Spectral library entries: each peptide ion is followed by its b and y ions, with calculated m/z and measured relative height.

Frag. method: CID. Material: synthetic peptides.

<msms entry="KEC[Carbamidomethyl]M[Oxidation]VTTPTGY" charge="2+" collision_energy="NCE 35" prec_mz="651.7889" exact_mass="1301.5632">
<productMz>239.103 258.145 340.150 383.167 418.175 437.203 482.217 532.741 538.251 561.252 565.211 639.298 664.279 738.367 765.327 866.375 885.402 963.427 1045.433 1064.475 1121.497 1174.475</productMz>
<I>5 1 2 1 1 90 1 6 38 16 4 17 20 4 38 100 2 1 1 12 4 1</I>
<label>"y2" "b2" "y3" "b6++" "b3" "y4" "b8++" "b9++" "y5" "b10++" "b4" "y6" "b5" "y7" "b6" "b7" "y8" "b8" "y9" "b9" "b10" "y10"</label>
</msms>

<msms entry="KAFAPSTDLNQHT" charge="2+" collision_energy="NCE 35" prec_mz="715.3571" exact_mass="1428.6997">
<productMz>200.139 257.124 347.208 352.192 364.172 385.183 409.706 418.245 458.212 466.248 499.226 506.738 515.298 523.269 542.257 587.299 602.330 612.310 615.791 651.310 655.828 703.377 727.337 818.404 828.385 915.417 931.488 1012.469 1045.531 1083.506 1173.590 1230.575 1301.612 1310.649</productMz>
<I>1 6 4 1 1 1 1 42 1 1 4 14 2 1 4 3 3 22 2 3 42 3 4 30 5 6 8 100 9 20 38 14 12 1</I>
<label>"b2" "y2" "b3" "b7++" "y6++" "y3" "b8++" "b4" "y8++" "b9++" "y4" "y9++" "b5" "b10++" "y10++" "b11++" "b6" "y5" "y11++" "y12++" "b12++" "b7" "y6" "b8" "y7" "y8" "b9" "y9" "b10" "y10" "b11" "y11" "y12" "b12"</label>
</msms>

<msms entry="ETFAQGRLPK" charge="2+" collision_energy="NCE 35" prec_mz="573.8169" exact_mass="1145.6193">
<productMz>231.098 244.166 349.719 357.250 378.166 385.238 395.696 449.203 452.238 458.772 500.764 509.296 513.351 570.372 577.262 634.283 698.431 769.468 790.384 903.468 916.536 1000.521 1017.584</productMz>
<I>5 48 6 15 12 16 2 10 4 97 13 100 9 7 1 1 66 60 24 95 24 9 2</I>
<label>"b2" "y2" "y6++" "y3" "b3" "y7++" "b7++" "b4" "b8++" "y8++" "b9++" "y9++" "y4" "y5" "b5" "b6" "y6" "y7" "b7" "b8" "y8" "b9" "y9"</label>
</msms>

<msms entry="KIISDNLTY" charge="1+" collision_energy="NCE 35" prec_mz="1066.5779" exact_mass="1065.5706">
<productMz>355.270 396.213 442.302 510.256 557.329 625.283 671.372 712.315 784.456 825.399 885.504 938.483</productMz>
<I>3 1 2 1 32 1 12 2 66 9 100 3</I>
<label>"b3" "y3" "b4" "y4" "b5" "y5" "b6" "y6" "b7" "y7" "b8" "y8"</label>
</msms>

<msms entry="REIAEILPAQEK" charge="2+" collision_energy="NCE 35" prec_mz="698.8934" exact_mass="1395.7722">
<productMz>276.155 286.151 343.198 356.703 399.235 404.214 413.245 461.771 464.261 470.272 475.251 497.290 556.322 561.319 572.304 599.315 620.843 625.841 685.388 712.399 798.472 825.483 922.536 927.515 993.573 998.552 1111.636 1121.631 1240.678 1250.674</productMz>
<I>3 1 1 1 1 2 1 1 1 2 3 1 1 1 56 16 1 3 11 19 11 100 2 1 14 2 1 17 2 13</I>
<label>"y2" "b2" "y6++" "b6++" "b3" "y3" "b7++" "b8++" "y8++" "b4" "y4" "b9++" "y10++" "b10++" "y5" "b5" "y11++" "b11++" "y6" "b6" "y7" "b7" "b8" "y8" "b9" "y9" "y10" "b10" "y11" "b11"</label>
</msms>

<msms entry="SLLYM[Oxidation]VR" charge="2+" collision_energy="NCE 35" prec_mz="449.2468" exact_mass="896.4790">
<productMz>175.119 201.123 274.187 292.647 314.207 349.189 405.731 421.223 477.271 584.286 624.306 697.370 723.375 810.454</productMz>
<I>2 33 5 1 19 32 2 9 4 51 3 100 3 1</I>
<label>"y1" "b2" "y2" "y4++" "b3" "y5++" "y6++" "y3" "b4" "y4" "b5" "y5" "b6" "y6"</label>
</msms>

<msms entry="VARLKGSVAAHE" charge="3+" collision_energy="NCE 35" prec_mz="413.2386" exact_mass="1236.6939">
<productMz>143.063 148.060 164.111 171.113 214.100 220.653 263.635 285.119 307.151 313.211 327.214 335.661 356.727 399.709 406.261 427.194 440.298 441.780 456.251 477.298 526.262 534.301 545.828 568.393 569.820 613.294 625.414 670.315 712.446 798.410 811.515 882.552 911.495 953.589</productMz>
<I>4 20 1 5 1 1 4 38 1 14 18 1 23 5 4 51 8 8 2 31 27 11 100 37 38 9 6 23 4 1 1 1 1 2</I>
<label>"y2++" "y1" "b3++" "b2" "y4++" "b4++" "y5++" "y2" "y6++" "b6++" "b3" "y7++" "b7++" "y8++" "b8++" "y4" "b4" "b9++" "y9++" "b10++" "y5" "y10++" "b11++" "b5" "y11++" "y6" "b6" "y7" "b7" "y8" "b8" "b9" "y9" "b10"</label>
</msms>

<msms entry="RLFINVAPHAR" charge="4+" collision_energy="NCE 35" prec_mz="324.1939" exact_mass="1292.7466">
<productMz>128.410 175.119 192.111 209.134 217.463 240.638 246.156 255.477 265.676 270.192 276.156 293.172 342.194 350.207 372.232 379.889 382.712 407.750 417.261 439.254 456.277 480.268 530.345 551.305 560.325 569.330 644.388</productMz>
<I>1 3 1 3 1 14 26 16 9 9 14 9 3 1 5 1 100 1 61 3 1 7 7 4 1 1 1</I>
<label>"y3+++" "y1" "y3++" "b3++" "y6+++" "y4++" "y2" "y7+++" "b4++" "b2" "y5++" "y8+++" "y9+++" "b9+++" "b6++" "y10+++" "y7++" "b7++" "b3" "y8++" "b8++" "y4" "b4" "y5" "b10++" "y10++" "b5"</label>
</msms>

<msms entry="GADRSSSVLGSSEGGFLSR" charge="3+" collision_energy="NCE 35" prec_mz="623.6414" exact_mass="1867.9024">
<productMz>175.119 200.601 244.093 244.117 262.151 290.166 375.235 380.683 383.198 400.194 426.714 437.225 465.736 470.230 487.226 498.741 509.252 522.303 552.768 555.283 574.258 579.325 604.817 636.346 645.800 648.333 661.290 674.310 747.845 760.358 765.389 804.387 813.416 847.903 852.421 870.929 873.442 930.464 939.453 996.474 1017.496 1104.528 1109.559 1290.592 1295.659 1469.723</productMz>
<I>1 1 2 2 25 1 20 6 3 2 7 26 17 11 6 13 27 22 20 19 8 52 18 100 37 2 4 19 37 23 43 79 5 17 19 54 25 11 7 17 3 2 2 1 1 1</I>
<label>"y1" "b4++" "b3" "b5++" "y2" "y5++" "y3" "b8++" "y7++" "b4" "y8++" "b9++" "b10++" "y9++" "b5" "y10++" "b11++" "y4" "b12++" "y11++" "b6" "y5" "y12++" "y6" "b14++" "y13++" "b7" "b15++" "b16++" "b8" "y7" "b17++" "y16++" "b18++" "y8" "y17++" "b9" "b10" "y9" "y10" "b11" "b12" "y11" "b14" "y13" "y15"</label>
</msms>

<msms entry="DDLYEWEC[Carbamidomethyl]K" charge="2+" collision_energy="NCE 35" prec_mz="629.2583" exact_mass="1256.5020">
<productMz>231.061 307.143 344.145 376.158 436.186 457.689 507.209 514.231 571.745 622.265 636.251 751.308 822.330 914.371 951.373 1027.455 1111.404 1142.482</productMz>
<I>7 15 42 1 18 2 30 27 1 52 5 100 16 98 10 15 10 1</I>
<label>"b2" "y2" "b3" "y5++" "y3" "y6++" "b4" "y7++" "y8++" "y4" "b5" "y5" "b6" "y6" "b7" "y7" "b8" "y8"</label>
</msms>

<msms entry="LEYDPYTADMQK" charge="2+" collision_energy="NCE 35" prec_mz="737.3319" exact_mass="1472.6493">
<productMz>243.134 275.171 406.197 406.212 428.697 477.223 521.224 521.239 534.737 592.276 616.269 618.277 680.790 693.324 781.340 856.387 882.388 953.425 953.440 1068.452 1068.467 1199.493 1231.530 1327.551</productMz>
<I>14 1 12 12 1 14 44 44 3 9 23 3 4 13 7 4 6 100 100 38 38 2 59 5</I>
<label>"b2" "y2" "b3" "y3" "y7++" "y8++" "b4" "y4" "y9++" "y5" "y10++" "b5" "y11++" "y6" "b6" "y7" "b7" "b8" "y8" "b9" "y9" "b10" "y10" "b11"</label>
</msms>

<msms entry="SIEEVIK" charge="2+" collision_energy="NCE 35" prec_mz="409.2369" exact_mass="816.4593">
<productMz>147.113 201.123 260.197 309.179 330.166 359.265 365.721 459.209 488.308 558.277 617.350 671.361 730.435</productMz>
<I>2 24 2 1 1 1 1 1 5 2 100 2 1</I>
<label>"y1" "b2" "y2" "y5++" "b3" "y3" "y6++" "b4" "y4" "b5" "y5" "b6" "y6"</label>
</msms>

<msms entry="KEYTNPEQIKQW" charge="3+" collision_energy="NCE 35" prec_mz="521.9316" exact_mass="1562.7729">
<productMz>205.097 211.108 231.129 258.145 287.671 318.653 333.156 351.700 367.179 416.222 421.208 431.701 461.251 464.748 495.730 521.769 522.256 552.272 572.293 574.335 616.320 636.299 680.349 702.393 718.346 733.352 831.436 862.394 928.489 990.453 1103.537 1231.632 1306.643</productMz>
<I>9 1 1 2 2 1 6 12 10 1 3 100 29 44 35 1 1 17 1 36 18 52 47 81 4 1 2 8 1 4 3 2 1</I>
<label>"y1" "b3++" "y3++" "b2" "y4++" "b5++" "y2" "y5++" "b6++" "y6++" "b3" "b7++" "y3" "y7++" "b8++" "y8++" "b4" "b9++" "y9++" "y4" "b10++" "b5" "b11++" "y5" "y11++" "b6" "y6" "b7" "y7" "b8" "b9" "b10" "y10"</label>
</msms>

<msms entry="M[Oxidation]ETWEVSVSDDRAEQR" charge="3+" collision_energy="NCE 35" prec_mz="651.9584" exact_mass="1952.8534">
<productMz>216.614 252.132 277.085 303.178 330.183 378.133 387.696 432.220 445.210 488.726 503.257 538.260 564.212 581.776 631.310 659.358 693.255 695.831 726.309 774.385 788.871 792.323 826.349 839.395 879.355 889.412 890.378 903.916 976.444 978.424 1065.456 1075.513 1162.545 1295.510</productMz>
<I>1 1 16 3 4 8 14 1 3 12 2 8 8 31 40 2 4 43 2 5 100 3 4 92 2 2 2 13 1 1 1 1 1 1</I>
<label>"y3++" "y4++" "b2" "y2" "y5++" "b3" "y6++" "y3" "y7++" "y8++" "y4" "y9++" "b4" "y10++" "y11++" "y5" "b5" "y12++" "b12++" "y6" "y13++" "b6" "b14++" "y14++" "b7" "y7" "b15++" "y15++" "y8" "b8" "b9" "y9" "y10" "b11"</label>
</msms>